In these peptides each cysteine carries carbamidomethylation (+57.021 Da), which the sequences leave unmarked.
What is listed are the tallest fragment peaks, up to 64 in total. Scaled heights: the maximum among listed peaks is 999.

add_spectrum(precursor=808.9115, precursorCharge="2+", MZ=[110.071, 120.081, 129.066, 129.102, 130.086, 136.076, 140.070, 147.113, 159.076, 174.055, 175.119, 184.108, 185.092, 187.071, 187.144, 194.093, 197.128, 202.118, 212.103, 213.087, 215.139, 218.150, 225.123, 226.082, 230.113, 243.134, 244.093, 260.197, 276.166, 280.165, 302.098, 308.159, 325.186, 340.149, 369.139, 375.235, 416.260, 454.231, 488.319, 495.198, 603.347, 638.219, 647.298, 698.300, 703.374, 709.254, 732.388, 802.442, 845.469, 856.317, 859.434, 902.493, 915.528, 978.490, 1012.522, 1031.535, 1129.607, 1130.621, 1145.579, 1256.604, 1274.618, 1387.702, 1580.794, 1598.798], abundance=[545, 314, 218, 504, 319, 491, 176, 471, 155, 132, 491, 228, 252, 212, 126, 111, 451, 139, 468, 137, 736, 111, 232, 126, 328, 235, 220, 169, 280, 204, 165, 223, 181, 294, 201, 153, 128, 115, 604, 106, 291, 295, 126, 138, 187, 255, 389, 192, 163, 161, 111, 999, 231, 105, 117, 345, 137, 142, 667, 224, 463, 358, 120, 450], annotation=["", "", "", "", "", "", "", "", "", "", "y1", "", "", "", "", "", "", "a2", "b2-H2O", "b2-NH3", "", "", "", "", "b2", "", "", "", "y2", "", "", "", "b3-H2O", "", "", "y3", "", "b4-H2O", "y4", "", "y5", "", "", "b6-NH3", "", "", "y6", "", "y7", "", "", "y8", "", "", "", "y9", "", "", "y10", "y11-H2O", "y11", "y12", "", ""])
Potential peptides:
* QTLENEGLEDLVTR [99%]
Mods: none; Formula: C67H113N19O27; Mass error: +1.9 ppm; Matched intensity: 40%; Bonds covered: 12 of 13; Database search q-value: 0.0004; Precursor neutral mass: 1615.808 Da; Order taken from the database: Q1-T2

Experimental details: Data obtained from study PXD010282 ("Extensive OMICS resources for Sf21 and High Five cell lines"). The study's record names Spodoptera frugiperda and Trichoplusia ni. Sample details: strain: Sf21; material: cells; extract: tryptic peptides, high pH reversed-phase prefractionated; method: MaxQuant Andromeda peak list, HCD FTMS. Peptides were produced with trypsin as the protease. Processing: isotope clusters collapsed and converted to charge 1; other peaks left as measured.